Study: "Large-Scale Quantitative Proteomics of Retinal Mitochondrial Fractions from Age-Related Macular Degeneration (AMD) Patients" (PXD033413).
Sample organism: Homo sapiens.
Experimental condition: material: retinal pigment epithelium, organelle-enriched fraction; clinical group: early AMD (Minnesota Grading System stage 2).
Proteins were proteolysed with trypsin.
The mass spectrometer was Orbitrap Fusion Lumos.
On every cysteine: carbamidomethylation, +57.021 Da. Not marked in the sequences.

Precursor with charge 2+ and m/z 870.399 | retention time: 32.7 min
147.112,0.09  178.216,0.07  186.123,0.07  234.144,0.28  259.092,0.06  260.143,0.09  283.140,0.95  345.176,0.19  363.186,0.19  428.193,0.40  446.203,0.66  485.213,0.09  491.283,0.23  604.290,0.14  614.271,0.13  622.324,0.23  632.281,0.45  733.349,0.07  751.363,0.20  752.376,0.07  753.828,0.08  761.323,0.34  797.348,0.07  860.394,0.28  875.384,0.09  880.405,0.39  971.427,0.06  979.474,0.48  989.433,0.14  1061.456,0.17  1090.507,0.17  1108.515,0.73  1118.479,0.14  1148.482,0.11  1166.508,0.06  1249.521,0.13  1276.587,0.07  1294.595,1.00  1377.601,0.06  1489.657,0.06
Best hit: YD(-18.01)GKWEVEEMKESK - fairly high
Molecular formula: C77H114N18O26S | Share of listed intensity explained: 92% | From protein: Calnexin (CANX, P27824) | Taxon: Homo sapiens | Order not fixed by the main ion series: Y1-K4
Fragment assignments: 147.112 [y1] | 234.144 [y2] | 363.186 [y3] | 491.283 [y4] | 622.324 [y5] | 751.363 [y6] | 880.405 [y7] | 979.474 [y8] | 1108.515 [y9] | 1294.595 [y10] | 446.203 [b4] | 632.281 [b5] | 761.323 [b6] | 860.394 [b7] | 989.433 [b8] | 1118.479 [b9] | 1249.521 [b10] | 1377.601 [b11] | 753.828 [b12^2] | 797.348 [b13^2] | 345.176 [y3-H2O] | 733.349 [y6-H2O] | 1090.507 [y9-H2O] | 1276.587 [y10-H2O] | 428.193 [b4-H2O] | 614.271 [b5-H2O] | 971.427 [b8-H2O] | 604.290 [a5] | 186.123 [GK internal] | 259.092 [EE internal] | 260.143 [MK internal] | 283.140 [D(-18.01)GK internal]